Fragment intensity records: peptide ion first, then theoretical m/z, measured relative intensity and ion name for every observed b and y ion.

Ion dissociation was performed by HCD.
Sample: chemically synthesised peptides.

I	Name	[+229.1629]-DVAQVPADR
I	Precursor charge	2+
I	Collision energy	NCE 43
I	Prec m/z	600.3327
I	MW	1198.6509
m/z | Intensity | ion
:-: | :-: | :-:
175.119 | 100 | y1+
290.146 | 7 | y2+
345.197 | 53 | b1+
361.183 | 2 | y3+
444.266 | 25 | b2+
458.236 | 27 | y4+
515.303 | 36 | b3+
557.304 | 7 | y5+
643.361 | 62 | b4+
685.363 | 3 | y6+
742.430 | 16 | b5+
756.400 | 8 | y7+
855.468 | 19 | y8+
1025.547 | 2 | b8+

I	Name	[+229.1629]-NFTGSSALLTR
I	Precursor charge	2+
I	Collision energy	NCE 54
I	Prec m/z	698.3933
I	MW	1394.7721
m/z | Intensity | ion
:-: | :-: | :-:
175.119 | 93 | y1+
276.167 | 14 | y2+
344.213 | 100 | b1+
389.251 | 5 | y3+
491.282 | 37 | b2+
502.335 | 2 | y4+
573.372 | 2 | y5+
592.329 | 15 | b3+
649.351 | 19 | b4+
660.404 | 2 | y6+
736.383 | 19 | b5+
747.436 | 1 | y7+
804.457 | 3 | y8+
823.415 | 12 | b6+
894.452 | 3 | b7+

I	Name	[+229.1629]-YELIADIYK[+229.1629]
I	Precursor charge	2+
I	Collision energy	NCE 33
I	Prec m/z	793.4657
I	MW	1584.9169
m/z | Intensity | ion
:-: | :-: | :-:
376.276 | 49 | y1+
393.234 | 32 | b1+
522.276 | 68 | b2+
539.339 | 48 | y2+
635.360 | 70 | b3+
652.423 | 82 | y3+
748.444 | 56 | b4+
767.450 | 33 | y4+
819.481 | 27 | b5+
838.487 | 62 | y5+
934.508 | 100 | b6+
951.571 | 41 | y6+
1047.592 | 25 | b7+
1064.655 | 29 | y7+
1193.698 | 27 | y8+
1210.656 | 17 | b8+

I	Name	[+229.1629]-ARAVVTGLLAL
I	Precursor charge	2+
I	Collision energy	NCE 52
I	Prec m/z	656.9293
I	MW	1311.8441
m/z | Intensity | ion
:-: | :-: | :-:
132.102 | 94 | y1+
203.139 | 40 | y2+
301.207 | 43 | b1+
363.745 | 26 | b5++
414.269 | 36 | b6++
442.779 | 100 | b7++
457.308 | 49 | b2+
486.329 | 15 | y5+
499.321 | 9 | b8++
528.346 | 28 | b3+
627.414 | 34 | b4+
726.482 | 15 | b5+
785.513 | 4 | y8+
827.530 | 21 | b6+
856.550 | 70 | y9+
884.552 | 87 | b7+
997.636 | 9 | b8+